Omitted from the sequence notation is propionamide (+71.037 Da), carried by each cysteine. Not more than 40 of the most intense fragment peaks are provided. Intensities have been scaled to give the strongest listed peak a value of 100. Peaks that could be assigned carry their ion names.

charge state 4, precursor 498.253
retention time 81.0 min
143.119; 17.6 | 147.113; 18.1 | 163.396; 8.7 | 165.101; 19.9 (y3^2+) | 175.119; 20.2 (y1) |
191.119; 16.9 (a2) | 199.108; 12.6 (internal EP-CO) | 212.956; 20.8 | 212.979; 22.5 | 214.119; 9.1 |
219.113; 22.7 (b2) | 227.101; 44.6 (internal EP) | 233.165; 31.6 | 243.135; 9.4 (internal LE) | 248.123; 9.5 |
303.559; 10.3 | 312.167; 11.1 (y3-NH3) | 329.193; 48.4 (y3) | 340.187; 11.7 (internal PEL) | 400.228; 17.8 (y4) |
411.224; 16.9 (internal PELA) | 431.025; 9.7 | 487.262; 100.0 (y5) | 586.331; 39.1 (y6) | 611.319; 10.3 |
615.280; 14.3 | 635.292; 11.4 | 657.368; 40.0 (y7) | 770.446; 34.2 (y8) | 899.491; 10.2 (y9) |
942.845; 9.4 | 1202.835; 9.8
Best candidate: AFLEEFGAEPELAVSAPGR
Conf.: 99%
Calculated monoisotopic mass: 1988.9844 Da
Bonds covered: 9 of 18
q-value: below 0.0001
Source protein: Galactokinase (GALK1, A6H768)
Protein positions: 19-37
Protein's organism: Bos taurus
Neutral mass: 1988.983 Da

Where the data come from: Derived from Bos taurus. The sample: strain: German Holstein; material: kidney cortex and medulla; medium: total mixed ration, 15% crude protein. enzyme=trypsin. Spectra from Q Exactive HF.